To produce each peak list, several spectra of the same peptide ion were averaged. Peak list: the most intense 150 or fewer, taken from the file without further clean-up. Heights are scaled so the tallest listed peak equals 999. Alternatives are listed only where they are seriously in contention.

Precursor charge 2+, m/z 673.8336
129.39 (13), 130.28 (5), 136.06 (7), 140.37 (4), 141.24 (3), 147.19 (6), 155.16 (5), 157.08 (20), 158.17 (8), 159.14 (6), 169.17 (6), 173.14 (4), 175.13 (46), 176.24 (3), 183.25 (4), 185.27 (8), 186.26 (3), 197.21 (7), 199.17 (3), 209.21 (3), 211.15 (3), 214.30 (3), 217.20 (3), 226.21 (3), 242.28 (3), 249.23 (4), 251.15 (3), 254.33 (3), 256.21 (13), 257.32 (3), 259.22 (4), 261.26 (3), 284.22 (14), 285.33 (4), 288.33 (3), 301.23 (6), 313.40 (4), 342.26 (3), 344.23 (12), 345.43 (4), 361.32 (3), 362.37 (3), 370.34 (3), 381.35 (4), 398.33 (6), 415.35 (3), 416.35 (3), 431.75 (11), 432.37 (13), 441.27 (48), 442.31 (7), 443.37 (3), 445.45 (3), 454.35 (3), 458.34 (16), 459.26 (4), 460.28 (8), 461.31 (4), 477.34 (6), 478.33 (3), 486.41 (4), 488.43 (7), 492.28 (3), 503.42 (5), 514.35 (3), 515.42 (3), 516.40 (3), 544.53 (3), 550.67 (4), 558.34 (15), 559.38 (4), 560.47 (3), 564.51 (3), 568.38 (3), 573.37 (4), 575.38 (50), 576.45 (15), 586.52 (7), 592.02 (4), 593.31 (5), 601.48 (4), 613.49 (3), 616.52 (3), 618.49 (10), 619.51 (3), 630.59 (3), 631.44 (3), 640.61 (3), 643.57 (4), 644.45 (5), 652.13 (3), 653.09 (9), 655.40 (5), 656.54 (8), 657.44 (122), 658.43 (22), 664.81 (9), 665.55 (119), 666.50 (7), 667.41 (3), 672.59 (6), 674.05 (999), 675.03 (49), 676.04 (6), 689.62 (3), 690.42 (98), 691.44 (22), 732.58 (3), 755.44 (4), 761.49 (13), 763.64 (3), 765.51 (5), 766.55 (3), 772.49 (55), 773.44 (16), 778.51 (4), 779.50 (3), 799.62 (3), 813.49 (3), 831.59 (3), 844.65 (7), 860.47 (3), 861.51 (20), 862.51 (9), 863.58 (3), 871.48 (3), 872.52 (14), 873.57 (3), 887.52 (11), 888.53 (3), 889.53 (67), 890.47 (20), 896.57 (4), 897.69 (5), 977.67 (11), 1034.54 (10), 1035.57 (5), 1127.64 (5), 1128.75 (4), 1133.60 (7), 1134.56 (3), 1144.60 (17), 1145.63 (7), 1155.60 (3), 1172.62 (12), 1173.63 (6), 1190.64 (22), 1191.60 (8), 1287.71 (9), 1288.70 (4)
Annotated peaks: 175.13 is y1+; 197.21 is b2-NH3+; 214.30 is b2+; 344.23 is y2-NH3+; 361.32 is y2+; 432.37 is a4+; 441.27 is y3-NH3+; 458.34 is y3+; 459.26 is y3+ 13C; 460.28 is b4+; 558.34 is b5-NH3+; 559.38 is b5-NH3+ 13C; 568.38 is y4-H2O+; 575.38 is b5+; 576.45 is b5+ 13C; 657.44 is y5+; 658.43 is y5+ 13C; 690.42 is b6+; 691.44 is b6+ 13C; 755.44 is y6-NH3+; 761.49 is b7+; 772.49 is y6+; 773.44 is y6+ 13C; 861.51 is a8+; 871.48 is b8-H2O+; 872.52 is b8-NH3+; 873.57 is b8-NH3+ 13C; 887.52 is y7+; 888.53 is y7+ 13C; 889.53 is b8+; 890.47 is b8+ 13C; 1034.54 is y8+; 1035.57 is y8+ 13C; 1133.60 is y9+; 1134.56 is y9+ 13C; 1144.60 is a10+; 1155.60 is b10-NH3+; 1172.62 is b10+; 1173.63 is b10+ 13C; 1190.64 is y10+; 1191.60 is y10+ 13C
Best hit: RGVFDDAQPWR, 99%
Formula: C60H87N19O17
Backbone bonds with an ion: 10 of 10
Stretches of unproven order: none

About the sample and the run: In terms of species, the sample is from Zea mays. The fragments were produced by HCD. Fragment m/z values are accurate only to about 0.5.